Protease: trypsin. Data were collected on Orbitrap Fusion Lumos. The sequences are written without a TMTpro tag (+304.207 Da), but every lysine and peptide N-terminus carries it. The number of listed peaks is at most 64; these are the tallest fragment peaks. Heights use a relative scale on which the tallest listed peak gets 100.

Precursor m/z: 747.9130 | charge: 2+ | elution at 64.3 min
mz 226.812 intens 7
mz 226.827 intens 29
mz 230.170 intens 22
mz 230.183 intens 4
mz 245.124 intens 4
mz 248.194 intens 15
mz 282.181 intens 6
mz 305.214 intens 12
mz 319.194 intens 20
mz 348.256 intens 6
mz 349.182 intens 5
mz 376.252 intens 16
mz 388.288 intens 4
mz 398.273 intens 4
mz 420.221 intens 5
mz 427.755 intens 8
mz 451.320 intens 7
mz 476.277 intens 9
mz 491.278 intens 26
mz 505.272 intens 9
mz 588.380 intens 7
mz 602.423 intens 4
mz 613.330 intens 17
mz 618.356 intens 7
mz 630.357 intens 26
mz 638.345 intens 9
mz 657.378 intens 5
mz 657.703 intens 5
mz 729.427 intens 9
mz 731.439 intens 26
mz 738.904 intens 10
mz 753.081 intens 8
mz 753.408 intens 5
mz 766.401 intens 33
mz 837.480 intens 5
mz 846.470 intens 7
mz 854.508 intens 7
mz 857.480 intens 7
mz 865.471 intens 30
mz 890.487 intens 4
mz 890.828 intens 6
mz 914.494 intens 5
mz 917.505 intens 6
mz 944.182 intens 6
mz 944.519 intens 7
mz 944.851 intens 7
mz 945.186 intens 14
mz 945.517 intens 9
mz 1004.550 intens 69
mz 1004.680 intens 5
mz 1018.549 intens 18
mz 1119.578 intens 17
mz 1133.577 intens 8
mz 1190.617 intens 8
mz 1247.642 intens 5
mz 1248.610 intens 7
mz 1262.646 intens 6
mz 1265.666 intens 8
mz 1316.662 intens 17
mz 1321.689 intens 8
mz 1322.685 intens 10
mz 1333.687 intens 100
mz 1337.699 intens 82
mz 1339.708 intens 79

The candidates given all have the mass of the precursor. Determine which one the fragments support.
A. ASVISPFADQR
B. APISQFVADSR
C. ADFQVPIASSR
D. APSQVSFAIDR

ADFQVPIASSR, option C. Matched b and y ions by option: 2 for A, 2 for B, 12 for C and 2 for D.

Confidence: very high, 99%
Assignments:
y2-NH3: 245.124
PIA internal: 282.181
whole tag: 305.214
a1: 348.256
y3: 349.182
b1: 376.252
y4: 420.221
b2: 491.278
y6-NH3: 613.330
y6: 630.357
b3: 638.345
y7: 729.427
precursor-H2O(2+): 738.904
b4: 766.401
a5: 837.480
y8: 857.480
b5: 865.471
b6-H2O: 944.519
y9: 1004.550
y10: 1119.578